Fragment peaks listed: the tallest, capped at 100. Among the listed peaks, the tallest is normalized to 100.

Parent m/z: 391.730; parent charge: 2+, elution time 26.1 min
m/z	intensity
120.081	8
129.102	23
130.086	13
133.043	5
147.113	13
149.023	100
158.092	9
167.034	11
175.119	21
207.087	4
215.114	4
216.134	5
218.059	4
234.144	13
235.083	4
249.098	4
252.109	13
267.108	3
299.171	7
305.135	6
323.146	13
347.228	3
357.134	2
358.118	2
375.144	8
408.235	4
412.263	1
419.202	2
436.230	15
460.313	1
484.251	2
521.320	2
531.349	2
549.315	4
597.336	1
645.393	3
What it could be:
#1 HNALLSK	0.99
Modifications: none; Monoisotopic mass: 781.4446 Da; Matched intensity: 44%; Bond coverage: 6 of 6; Stretches of unproven order: none
Fragment matches: 129.102 y1-H2O, 436.230 b4, 323.146 b3, 130.086 y1-NH3, 147.113 y1, 234.144 y2, 252.109 b2, 299.171 NAL internal, 305.135 b3-H2O, 216.134 y2-H2O, 408.235 a4, 235.083 b2-NH3, 549.315 b5, 645.393 y6, 347.228 y3, 531.349 y5, 419.202 b4-NH3, 521.320 a5, 460.313 y4

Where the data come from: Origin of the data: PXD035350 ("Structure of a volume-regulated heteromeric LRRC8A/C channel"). Species listed for the study: Homo sapiens and Mus musculus. Enzyme: trypsin. The mass spectrometer was Orbitrap Exploris 480.